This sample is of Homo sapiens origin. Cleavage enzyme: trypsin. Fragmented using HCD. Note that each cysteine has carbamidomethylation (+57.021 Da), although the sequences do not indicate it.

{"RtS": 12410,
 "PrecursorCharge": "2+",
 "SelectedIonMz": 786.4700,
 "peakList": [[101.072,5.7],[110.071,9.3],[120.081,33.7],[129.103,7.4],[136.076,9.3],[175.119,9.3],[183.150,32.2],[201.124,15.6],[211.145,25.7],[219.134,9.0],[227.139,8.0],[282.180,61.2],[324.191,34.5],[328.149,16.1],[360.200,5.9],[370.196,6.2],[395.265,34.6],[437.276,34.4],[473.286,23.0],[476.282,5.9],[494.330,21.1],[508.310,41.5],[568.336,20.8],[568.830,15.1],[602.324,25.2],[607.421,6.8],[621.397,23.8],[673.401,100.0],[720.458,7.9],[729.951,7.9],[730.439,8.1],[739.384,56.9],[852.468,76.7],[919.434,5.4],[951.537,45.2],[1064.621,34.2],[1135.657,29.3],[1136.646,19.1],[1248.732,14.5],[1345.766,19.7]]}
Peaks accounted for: 175.119 -> y(1) +R; 360.200 -> y(4) +GAG; 473.286 -> y(5) +L; 602.324 -> y(6) +E; 739.384 -> y(7) +H; 370.196 -> y(7)^2; 852.468 -> y(8) +L; 951.537 -> y(9) +V; 1064.621 -> y(10) +L; 1135.657 -> y(11) +A; 568.336 -> y(11)^2; 1248.732 -> y(12) +L; 673.401 -> y(13)^2 +P; 729.951 -> y(14)^2 +L; 227.139 -> b(2) +[Acetyl]-AL; 324.191 -> b(3) +P; 437.276 -> b(4) +L; 508.310 -> b(5) +A; 621.397 -> b(6) +L; 720.458 -> b(7) +V; 183.150 -> int(LP-CO); 211.145 -> int(LP); 282.180 -> int(PLA); 395.265 -> int(LPLA); 494.330 -> int(PLALV); 607.421 -> int(PLALVL); 110.071 -> imm. H
Best hit: [Acetyl]-ALPLALVLHELGAGR (near certain, 99%)
Mass error: +3.8 ppm; Cleavages seen: 12 of 14; Precursor neutral mass: 1570.925 Da; Order taken from the database: G12-G14